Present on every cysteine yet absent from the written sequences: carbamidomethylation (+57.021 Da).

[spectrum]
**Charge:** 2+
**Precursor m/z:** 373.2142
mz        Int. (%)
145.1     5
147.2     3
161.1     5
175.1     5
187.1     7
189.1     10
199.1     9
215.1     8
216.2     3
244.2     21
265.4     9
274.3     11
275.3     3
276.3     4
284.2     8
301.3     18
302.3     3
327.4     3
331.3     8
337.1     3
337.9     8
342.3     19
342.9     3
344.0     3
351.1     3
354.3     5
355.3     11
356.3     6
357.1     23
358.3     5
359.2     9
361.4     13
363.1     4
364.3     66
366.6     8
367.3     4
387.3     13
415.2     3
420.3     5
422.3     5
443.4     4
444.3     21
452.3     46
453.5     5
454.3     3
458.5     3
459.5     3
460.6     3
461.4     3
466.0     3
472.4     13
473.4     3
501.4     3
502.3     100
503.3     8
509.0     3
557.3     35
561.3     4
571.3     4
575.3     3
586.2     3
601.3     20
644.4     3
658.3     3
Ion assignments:
- b2, 145.1
- y1, 175.1
- b3, 244.2
- y2, 274.3
- y5 2+, 301.3
- a4, 331.3
- b4, 359.2
- p-H2O 2+, 364.3
- y3, 387.3
- a5, 444.3
- b5, 472.4
- b5 isotope, 473.4
- y4, 502.3
- y4 isotope, 503.3
- b6, 571.3
- y5, 601.3
Potential peptides:
1) SGVDIVR 99%
Precursor error: +1.1 ppm
Explained intensity: 49%
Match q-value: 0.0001
Residues the ladder does not order: S1-G2

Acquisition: Species sampled: Magallana gigas. Experimental condition: material: gill mitochondria; extract: phosphoprotein-enriched mitochondrial proteins. The proteins were cleaved with trypsin. Fragment m/z values are accurate only to about 0.5.